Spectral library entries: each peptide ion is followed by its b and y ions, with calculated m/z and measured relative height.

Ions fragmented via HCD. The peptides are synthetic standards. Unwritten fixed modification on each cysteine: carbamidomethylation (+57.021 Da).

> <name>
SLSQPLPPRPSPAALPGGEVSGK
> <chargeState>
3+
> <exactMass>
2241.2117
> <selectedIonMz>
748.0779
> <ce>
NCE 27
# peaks
'147.113' '1' y1;
'201.123' '19' b2;
'288.155' '3' b3;
'291.166' '2' y3;
'365.690' '9' y8++;
'390.235' '1' y4;
'416.214' '5' b4;
'422.232' '1' y9++;
'513.267' '1' b5;
'541.796' '1' y12++;
'576.299' '1' y6;
'626.351' '3' b6;
'633.320' '2' y7;
'633.838' '1' y14++;
'700.388' '2' b14++;
'711.889' '1' y15++;
'730.373' '22' y8;
'756.930' '2' b15++;
'760.415' '2' y16++;
'808.941' '49' y17++;
'843.457' '1' y9;
'865.483' '6' y18++;
'914.010' '100' y19++;
'914.494' '94' y10;
'978.039' '1' y20++;
'985.531' '1' y11;
'1021.555' '9' y21++;
'1512.853' '1' b15
$$$$

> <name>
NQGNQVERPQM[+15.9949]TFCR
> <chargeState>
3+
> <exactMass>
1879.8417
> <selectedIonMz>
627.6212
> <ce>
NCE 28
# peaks
'175.119' '1' y1;
'243.109' '20' b2;
'300.130' '4' b3;
'414.173' '2' b4;
'478.210' '4' y7++;
'482.218' '1' y3;
'556.260' '12' y8++;
'583.266' '4' y4;
'620.782' '31' y9++;
'641.300' '1' b6;
'670.316' '26' y10++;
'730.301' '1' y5;
'734.345' '16' y11++;
'773.857' '1' b13++;
'791.367' '16' y12++;
'819.877' '100' y13++;
'858.360' '1' y6;
'883.907' '2' y14++;
'955.412' '4' y7
$$$$

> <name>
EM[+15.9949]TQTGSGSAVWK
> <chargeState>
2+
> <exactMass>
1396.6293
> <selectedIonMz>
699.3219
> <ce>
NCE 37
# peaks
'147.113' '53' y1;
'277.085' '28' b2;
'333.192' '100' y2;
'378.133' '8' b3;
'432.261' '21' y3;
'503.298' '12' y4;
'590.330' '7' y5;
'647.351' '20' y6;
'734.383' '13' y7;
'791.405' '35' y8;
'892.452' '34' y9;
'1020.511' '3' y10;
'1121.559' '11' y11;
'1268.594' '4' y12
$$$$

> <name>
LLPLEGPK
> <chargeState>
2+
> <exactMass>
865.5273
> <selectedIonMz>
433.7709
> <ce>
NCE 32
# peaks
'147.113' '14' y1;
'227.175' '11' b2;
'244.166' '7' y2;
'301.187' '23' y3;
'320.687' '50' y6++;
'430.230' '18' y4;
'543.314' '17' y5;
'640.366' '100' y6
$$$$

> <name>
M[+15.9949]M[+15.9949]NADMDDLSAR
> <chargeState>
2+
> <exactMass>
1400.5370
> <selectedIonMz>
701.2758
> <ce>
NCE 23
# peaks
'175.119' '12' y1;
'246.156' '16' y2;
'295.078' '72' b2;
'333.188' '47' y3;
'409.121' '22' b3;
'446.272' '32' y4;
'480.158' '52' b4;
'561.299' '31' y5;
'595.185' '25' b5;
'627.758' '14' y11++;
'676.326' '49' y6;
'726.226' '9' b6;
'807.367' '50' y7;
'841.253' '11' b7;
'922.393' '100' y8;
'956.279' '14' b8;
'993.431' '54' y9;
'1069.364' '5' b9;
'1107.474' '86' y10;
'1254.509' '5' y11
$$$$

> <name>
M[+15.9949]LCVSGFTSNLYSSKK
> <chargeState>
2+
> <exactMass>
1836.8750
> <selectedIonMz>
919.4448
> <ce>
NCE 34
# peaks
'147.113' '27' y1;
'261.127' '60' b2;
'275.208' '16' y2;
'421.157' '78' b3;
'449.272' '19' y4;
'612.335' '29' y5;
'839.462' '11' y7;
'926.494' '16' y8;
'1027.542' '32' y9;
'1174.610' '21' y10;
'1231.632' '45' y11;
'1318.664' '100' y12;
'1577.763' '25' y14
$$$$

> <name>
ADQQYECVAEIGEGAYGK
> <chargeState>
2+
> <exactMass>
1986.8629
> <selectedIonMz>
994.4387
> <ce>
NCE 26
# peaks
'147.113' '1' y1;
'187.071' '2' b2;
'204.134' '7' y2;
'315.130' '7' b3;
'367.198' '10' y3;
'438.235' '2' y4;
'443.188' '9' b4;
'495.256' '9' y5;
'606.252' '9' b5;
'624.299' '2' y6;
'681.320' '34' y7;
'735.294' '5' b6;
'794.404' '16' y8;
'895.325' '4' b7;
'901.407' '2' y16++;
'923.447' '13' y9;
'994.484' '100' y10;
'1065.431' '3' b9;
'1093.552' '9' y11;
'1194.473' '4' b10;
'1253.583' '18' y12;
'1307.557' '3' b11;
'1364.579' '2' b12;
'1382.626' '22' y13;
'1545.689' '18' y14;
'1673.748' '3' y15
$$$$

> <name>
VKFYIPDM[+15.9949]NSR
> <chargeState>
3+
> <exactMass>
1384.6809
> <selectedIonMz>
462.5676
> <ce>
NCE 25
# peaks
'175.119' '1' y1;
'228.171' '4' b2;
'262.118' '1' y4++;
'262.151' '2' y2;
'326.197' '1' b5++;
'368.158' '100' y6++;
'375.239' '2' b3;
'376.194' '7' y3;
'424.700' '6' y7++;
'523.229' '11' y4;
'538.302' '13' b4;
'638.256' '18' y5;
'643.814' '4' y10++;
'651.386' '15' b5;
'735.309' '46' y6;
'848.393' '1' y7;
'863.466' '1' b7;
'1158.525' '1' y9
$$$$

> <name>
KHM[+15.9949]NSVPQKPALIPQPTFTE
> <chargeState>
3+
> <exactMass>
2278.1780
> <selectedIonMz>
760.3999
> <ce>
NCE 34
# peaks
'148.060' '61' y1;
'249.108' '86' y2;
'266.161' '16' b2;
'396.177' '21' y3;
'413.197' '4' b3;
'533.777' '5' b9++;
'594.277' '66' y5;
'614.271' '7' b5;
'674.364' '25' b12++;
'713.340' '100' b6;
'730.906' '77' b13++;
'779.432' '8' b14++;
'819.388' '12' y7;
'843.461' '48' b15++;
'932.472' '5' y8;
'934.002' '11' y17++;
'938.451' '17' b8;
'942.512' '6' b17++;
'1066.546' '8' b9;
'1066.570' '8' b19++
$$$$

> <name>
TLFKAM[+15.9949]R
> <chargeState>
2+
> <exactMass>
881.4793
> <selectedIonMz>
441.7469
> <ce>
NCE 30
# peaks
'175.119' '100' y1;
'215.139' '59' b2;
'261.147' '7' y4++;
'334.681' '39' y5++;
'362.207' '6' b3;
'391.223' '10' y6++;
'393.191' '38' y3;
'521.286' '39' y4
$$$$

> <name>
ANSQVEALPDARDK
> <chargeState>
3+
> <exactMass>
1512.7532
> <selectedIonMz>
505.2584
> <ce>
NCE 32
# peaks
'147.113' '4' y1;
'186.087' '22' b2;
'245.143' '5' y4++;
'262.140' '1' y2;
'273.119' '13' b3;
'302.656' '1' y5++;
'351.182' '48' y6++;
'401.178' '2' b4;
'407.725' '5' y7++;
'418.241' '1' y3;
'443.243' '5' y8++;
'489.278' '42' y4;
'500.246' '2' b5;
'507.764' '10' y9++;
'557.299' '15' y10++;
'604.305' '13' y5;
'621.328' '3' y11++;
'626.818' '1' b12++;
'629.289' '3' b6;
'664.844' '11' y12++;
'684.331' '4' b13++;
'700.326' '3' b7;
'701.358' '100' y6;
'721.865' '2' y13++;
'814.442' '10' y7;
'885.479' '15' y8;
'1014.521' '11' y9;
'1113.590' '6' y10
$$$$

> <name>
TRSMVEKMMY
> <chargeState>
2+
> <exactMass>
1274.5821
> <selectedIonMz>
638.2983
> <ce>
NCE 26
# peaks
'182.081' '14' y1;
'258.156' '2' b2;
'313.122' '40' y2;
'416.721' '6' b7++;
'444.162' '11' y3;
'476.229' '4' b4;
'482.241' '100' b8++;
'547.761' '97' b9++;
'572.257' '7' y4;
'575.297' '21' b5;
'701.300' '6' y5;
'704.340' '43' b6;
'832.435' '64' b7;
'963.475' '54' b8;
'1018.441' '5' y8;
'1094.516' '4' b9
$$$$